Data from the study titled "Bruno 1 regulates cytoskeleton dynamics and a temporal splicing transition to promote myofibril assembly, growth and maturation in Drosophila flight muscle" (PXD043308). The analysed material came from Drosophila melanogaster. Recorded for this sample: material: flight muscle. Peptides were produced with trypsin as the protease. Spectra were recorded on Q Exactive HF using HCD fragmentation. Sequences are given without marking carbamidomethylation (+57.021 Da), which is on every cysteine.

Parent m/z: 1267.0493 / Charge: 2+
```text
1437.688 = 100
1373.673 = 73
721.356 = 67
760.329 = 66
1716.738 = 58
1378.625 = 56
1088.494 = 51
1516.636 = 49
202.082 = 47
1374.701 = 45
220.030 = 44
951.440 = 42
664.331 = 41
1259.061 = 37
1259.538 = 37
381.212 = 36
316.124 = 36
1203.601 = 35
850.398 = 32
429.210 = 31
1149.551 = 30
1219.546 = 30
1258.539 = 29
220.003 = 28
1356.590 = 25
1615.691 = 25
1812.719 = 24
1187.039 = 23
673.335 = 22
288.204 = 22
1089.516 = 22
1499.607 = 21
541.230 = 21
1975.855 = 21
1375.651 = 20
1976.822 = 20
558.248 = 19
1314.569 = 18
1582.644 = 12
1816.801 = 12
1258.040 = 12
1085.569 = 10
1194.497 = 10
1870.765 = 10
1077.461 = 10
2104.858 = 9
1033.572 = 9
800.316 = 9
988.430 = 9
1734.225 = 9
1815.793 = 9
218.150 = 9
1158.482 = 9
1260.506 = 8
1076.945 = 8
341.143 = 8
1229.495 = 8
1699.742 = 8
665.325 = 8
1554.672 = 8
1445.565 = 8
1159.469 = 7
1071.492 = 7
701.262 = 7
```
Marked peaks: 218.150 -> y2; 381.212 -> y3; 664.331 -> y6; 721.356 -> y7; 850.398 -> y8; 951.440 -> y9; 1088.494 -> y10; 1219.546 -> y11; 1356.590 -> y12; 1516.636 -> y13; 1615.691 -> y14; 1716.738 -> y15; 1815.793 -> y16; 1975.855 -> y17; 988.430 -> y17²⁺; 2104.858 -> y18; 202.082 -> b2; 316.124 -> b3; 429.210 -> b4; 558.248 -> b5; 1314.569 -> b11; 1582.644 -> b13; 1812.719 -> b15; 1076.945 -> b19²⁺; 1158.482 -> b20²⁺; 1071.492 -> y10-NH3; 1499.607 -> y13-NH3; 1699.742 -> y15-NH3; 541.230 -> b5-NH3; 701.262 -> b6-NH3; 800.316 -> b7-NH3; 1159.469 -> b10-H2O; 1258.040 -> p-H2O²⁺; 1258.539 -> p-NH3²⁺; 341.143 -> int. EGPG; 1816.801 -> y16 M+1
Sequence: SNNLECVTVCHMHTEGPGEYAK (prob. 0.99)
Elemental formula: C104H161N31O37S3; Calculated mass: 2532.0832 Da; Source protein: GM14349p (anon-WO0153538.36, Q9VAC1); Residues: 86-107; Precursor neutral mass: 2532.084 Da; Order not fixed by the main ion series: S1-N2, P17-E19, A21-K22